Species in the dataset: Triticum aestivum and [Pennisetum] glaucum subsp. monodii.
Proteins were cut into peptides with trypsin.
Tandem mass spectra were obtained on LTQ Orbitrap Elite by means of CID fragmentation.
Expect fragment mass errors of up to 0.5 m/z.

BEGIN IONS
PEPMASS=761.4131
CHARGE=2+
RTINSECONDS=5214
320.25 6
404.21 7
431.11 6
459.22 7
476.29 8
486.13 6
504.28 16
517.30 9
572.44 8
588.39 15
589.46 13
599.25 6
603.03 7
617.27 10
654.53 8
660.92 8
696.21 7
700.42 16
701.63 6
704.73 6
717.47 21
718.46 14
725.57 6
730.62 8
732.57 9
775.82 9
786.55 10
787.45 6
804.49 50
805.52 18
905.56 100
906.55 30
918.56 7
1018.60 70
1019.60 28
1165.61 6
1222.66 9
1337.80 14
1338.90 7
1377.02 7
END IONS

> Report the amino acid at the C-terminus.
Lysine, i.e. K.

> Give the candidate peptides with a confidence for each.
IADGFLTSEALTGVK 99%

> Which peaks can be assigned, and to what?
905.56 is y9, 1018.60 is y10, 804.49 is y8, 906.55 is y9+i, 1019.60 is y10+i, 717.47 is y7, 700.42 is b7-H2O or y7-NH3, 504.28 is b5, 588.39 is y6, 1337.80 is y13, 617.27 is b6, 786.55 is y8-H2O, 517.30 is y5, 1222.66 is y12, 476.29 is a5, 404.21 is y4, 603.03 is y12-H2O^2, 1338.90 is y13+i, 486.13 is b5-H2O, 1165.61 is y11, 599.25 is b6-H2O

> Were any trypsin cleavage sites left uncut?
Zero missed sites.

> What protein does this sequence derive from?
Aspergillus nuclease S1 (A0A481S258, Triticum aestivum), residues 35 to 49; the same sequence is also encoded elsewhere (other genes: 2).

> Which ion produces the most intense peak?
The ion y9 gives the peak at m/z 905.56; it corresponds to the last 9 residues (TSEALTGVK), charge 1+.